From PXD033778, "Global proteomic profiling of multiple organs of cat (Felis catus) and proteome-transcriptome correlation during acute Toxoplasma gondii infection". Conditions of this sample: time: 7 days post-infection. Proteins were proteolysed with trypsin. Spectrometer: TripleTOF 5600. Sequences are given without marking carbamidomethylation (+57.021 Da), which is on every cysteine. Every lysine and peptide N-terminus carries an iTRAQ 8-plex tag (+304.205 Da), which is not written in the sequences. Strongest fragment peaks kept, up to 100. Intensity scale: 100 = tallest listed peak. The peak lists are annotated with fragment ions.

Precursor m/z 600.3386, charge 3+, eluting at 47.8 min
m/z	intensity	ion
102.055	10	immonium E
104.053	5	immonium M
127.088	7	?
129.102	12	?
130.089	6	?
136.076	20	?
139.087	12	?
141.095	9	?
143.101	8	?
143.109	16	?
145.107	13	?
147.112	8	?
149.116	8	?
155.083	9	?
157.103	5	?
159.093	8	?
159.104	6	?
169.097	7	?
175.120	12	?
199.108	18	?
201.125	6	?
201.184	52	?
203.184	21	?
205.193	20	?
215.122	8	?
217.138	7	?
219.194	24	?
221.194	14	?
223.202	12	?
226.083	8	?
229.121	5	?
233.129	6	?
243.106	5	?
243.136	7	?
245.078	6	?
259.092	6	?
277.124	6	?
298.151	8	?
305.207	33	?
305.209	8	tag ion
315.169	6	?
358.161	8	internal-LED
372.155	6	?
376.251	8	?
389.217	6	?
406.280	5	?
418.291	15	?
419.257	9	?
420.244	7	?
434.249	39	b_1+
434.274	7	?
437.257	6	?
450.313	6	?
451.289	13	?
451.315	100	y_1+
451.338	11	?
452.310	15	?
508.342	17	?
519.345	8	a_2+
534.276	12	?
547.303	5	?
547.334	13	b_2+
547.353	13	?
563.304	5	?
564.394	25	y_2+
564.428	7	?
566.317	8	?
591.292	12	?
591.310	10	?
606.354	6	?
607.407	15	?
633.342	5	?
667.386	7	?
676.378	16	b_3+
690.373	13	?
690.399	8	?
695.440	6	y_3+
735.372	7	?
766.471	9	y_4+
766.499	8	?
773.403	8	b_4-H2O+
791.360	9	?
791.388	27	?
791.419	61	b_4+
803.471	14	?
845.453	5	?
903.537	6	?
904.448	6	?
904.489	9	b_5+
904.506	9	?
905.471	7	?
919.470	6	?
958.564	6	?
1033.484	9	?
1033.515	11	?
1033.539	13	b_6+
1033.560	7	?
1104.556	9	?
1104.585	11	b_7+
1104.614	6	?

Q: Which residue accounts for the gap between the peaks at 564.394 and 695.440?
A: They sit 131.046 apart, and that matches methionine (M) (residue mass 131.040).

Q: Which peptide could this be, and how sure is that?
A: {"ELEDLEAMIK": "confident, 99%"}

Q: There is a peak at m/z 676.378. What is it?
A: For m/z 676.378, the assignment is b_3+: the first 3 residues (ELE), charge 1+.

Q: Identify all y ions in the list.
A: y1, y2, y3 and y4.

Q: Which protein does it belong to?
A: Pre-mRNA processing factor 40 homolog A (PRPF40A, A0ABI7XX42), residues 187 to 196.

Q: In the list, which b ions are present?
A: b1, b2, b3, b4, b5, b6 and b7.